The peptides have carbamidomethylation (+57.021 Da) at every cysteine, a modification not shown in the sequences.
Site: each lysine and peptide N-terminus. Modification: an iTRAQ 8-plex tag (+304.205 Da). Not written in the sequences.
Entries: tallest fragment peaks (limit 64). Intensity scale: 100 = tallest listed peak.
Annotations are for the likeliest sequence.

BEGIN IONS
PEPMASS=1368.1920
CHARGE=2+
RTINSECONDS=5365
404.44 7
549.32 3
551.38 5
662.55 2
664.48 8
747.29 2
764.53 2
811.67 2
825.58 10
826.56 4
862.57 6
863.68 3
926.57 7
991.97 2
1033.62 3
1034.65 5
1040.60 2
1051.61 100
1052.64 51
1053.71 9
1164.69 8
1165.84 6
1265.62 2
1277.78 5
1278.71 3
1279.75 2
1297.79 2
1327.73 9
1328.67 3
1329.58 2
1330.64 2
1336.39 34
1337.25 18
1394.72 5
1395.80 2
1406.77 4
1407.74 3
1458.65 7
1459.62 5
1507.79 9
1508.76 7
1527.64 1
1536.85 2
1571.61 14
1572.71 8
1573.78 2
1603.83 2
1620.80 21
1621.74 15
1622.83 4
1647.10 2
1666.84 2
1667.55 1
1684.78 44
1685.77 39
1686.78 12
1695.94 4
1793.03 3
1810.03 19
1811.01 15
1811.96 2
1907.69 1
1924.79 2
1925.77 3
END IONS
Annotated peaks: 1051.61 is y8, 1052.64 is y8 M+1, 1684.78 is b11, 1685.77 is b11 M+1, 1810.03 is y14, 1811.01 is y14 M+1, 1571.61 is b10, 825.58 is y6, 664.48 is b3, 1572.71 is b10 M+1, 1164.69 is y9, 404.44 is b1, 926.57 is b5, 1458.65 is b9, 1165.84 is y9 M+1, 551.38 is b2, 1034.65 is y8-NH3, 1459.62 is b9 M+1, 1277.78 is y10, 1406.77 is y11, 826.56 is y6 M+1, 1695.94 is y13, 1033.62 is y8-H2O, 1278.71 is y10 M+1, 549.32 is y4, 1407.74 is y11 M+1, 1793.03 is y14-NH3, 811.67 is b4, 1040.60 is b6, 662.55 is y5, 1666.84 is b11-H2O
Proposed peptides:
#1 VFIM[Oxidation]DNCEELIPEYLNFIR: 99%
Molecular formula: C117[13C]7H191N28[15N]O36S2 | Calculated mass: 2734.3653 Da | Error: +1.5 ppm | Matched intensity: 68%

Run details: Organism: Rattus rattus. The sample: material: INS-1E insulinoma cells; strain: INS-1E. Proteins were cut into peptides with trypsin. Recorded with CID fragmentation (instrument: LTQ Orbitrap Velos). Expect fragment mass errors of up to 0.5 m/z.